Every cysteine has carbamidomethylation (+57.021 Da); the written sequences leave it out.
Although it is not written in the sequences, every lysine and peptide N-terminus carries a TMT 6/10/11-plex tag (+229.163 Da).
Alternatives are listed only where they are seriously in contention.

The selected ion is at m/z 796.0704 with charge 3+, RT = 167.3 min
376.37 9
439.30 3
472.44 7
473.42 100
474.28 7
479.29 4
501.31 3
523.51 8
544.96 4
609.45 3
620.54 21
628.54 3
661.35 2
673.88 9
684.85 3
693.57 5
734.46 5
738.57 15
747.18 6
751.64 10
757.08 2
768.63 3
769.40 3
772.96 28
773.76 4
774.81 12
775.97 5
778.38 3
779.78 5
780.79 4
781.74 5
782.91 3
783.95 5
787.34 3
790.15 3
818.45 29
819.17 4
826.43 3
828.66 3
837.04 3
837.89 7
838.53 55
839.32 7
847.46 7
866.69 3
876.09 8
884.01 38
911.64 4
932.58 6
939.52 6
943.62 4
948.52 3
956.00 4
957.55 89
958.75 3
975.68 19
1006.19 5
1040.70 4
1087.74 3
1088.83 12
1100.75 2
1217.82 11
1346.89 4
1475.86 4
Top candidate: PMGIM[Oxidation]SILEEECMFPK
Confidence: low
Next best: PM[Oxidation]GIMSILEEECMFPK - very low
Neutral mass: 2385.189 Da
Assigned peaks (first sequence): 376.37: y1, 473.42: y2, 474.28: y2 iso1, 544.96: b8^2+, 609.45: b9^2+, 620.54: y3, 628.54: b4, 673.88: b10^2+, 738.57: b11^2+, 751.64: y4, 818.45: b12^2+, 884.01: b13^2+, 911.64: y5, 957.55: b14^2+, 975.68: b7, 1006.19: b15^2+, 1040.70: y6, 1088.83: b8, 1217.82: b9, 1346.89: b10, 1475.86: b11

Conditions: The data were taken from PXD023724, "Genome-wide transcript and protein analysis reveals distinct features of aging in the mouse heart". The sample was taken from Mus musculus. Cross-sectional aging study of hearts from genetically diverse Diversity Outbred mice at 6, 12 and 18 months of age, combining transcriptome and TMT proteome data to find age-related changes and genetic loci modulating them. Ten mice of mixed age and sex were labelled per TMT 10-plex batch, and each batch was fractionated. The sample: strain: Diversity Outbred; material: heart; mixed in run: 10 mice of ages 6, 12 and 18 months, both sexes. The protease used was trypsin. Run on Orbitrap Fusion, fragmented with CID. Fragment tolerance: 0.5 m/z.